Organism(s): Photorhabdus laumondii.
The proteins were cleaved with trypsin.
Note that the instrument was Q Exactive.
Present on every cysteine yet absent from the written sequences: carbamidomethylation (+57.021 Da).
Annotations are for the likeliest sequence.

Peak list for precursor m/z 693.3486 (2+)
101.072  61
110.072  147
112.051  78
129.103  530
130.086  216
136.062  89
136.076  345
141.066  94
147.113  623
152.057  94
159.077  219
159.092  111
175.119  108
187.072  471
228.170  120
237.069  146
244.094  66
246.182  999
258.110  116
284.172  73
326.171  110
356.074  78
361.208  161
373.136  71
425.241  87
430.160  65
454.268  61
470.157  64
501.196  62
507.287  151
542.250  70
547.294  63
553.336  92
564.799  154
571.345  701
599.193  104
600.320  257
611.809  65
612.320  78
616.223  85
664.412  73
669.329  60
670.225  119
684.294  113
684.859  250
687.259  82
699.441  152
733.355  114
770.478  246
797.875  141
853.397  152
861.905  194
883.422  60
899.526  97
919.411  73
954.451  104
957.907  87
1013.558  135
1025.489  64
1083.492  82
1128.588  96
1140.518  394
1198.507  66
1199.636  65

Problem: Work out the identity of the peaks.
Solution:
* 147.113 = y1
* 246.182 = y2
* 361.208 = y3
* 571.345 = y5
* 699.441 = y6
* 770.478 = y7
* 899.526 = y8
* 1013.558 = y9
* 507.287 = y9(2+)
* 1128.588 = y10
* 564.799 = y10(2+)
* 1199.636 = y11
* 600.320 = y11(2+)
* 187.072 = b2
* 258.110 = b3
* 373.136 = b4
* 616.223 = b6
* 687.259 = b7
* 1025.489 = b10
* 1140.518 = b11
* 129.103 = y1-18
* 130.086 = y1-17
* 228.170 = y2-18
* 553.336 = y5-18
* 470.157 = b5-17
* 599.193 = b6-17
* 159.077 = a2
* 244.094 = int NE
* 326.171 = int PID
* 425.241 = int PIDV
* 430.160 = int EADN
* 454.268 = int KPID

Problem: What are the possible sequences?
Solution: GEADNEAKPIDVK
Match confidence: 0.99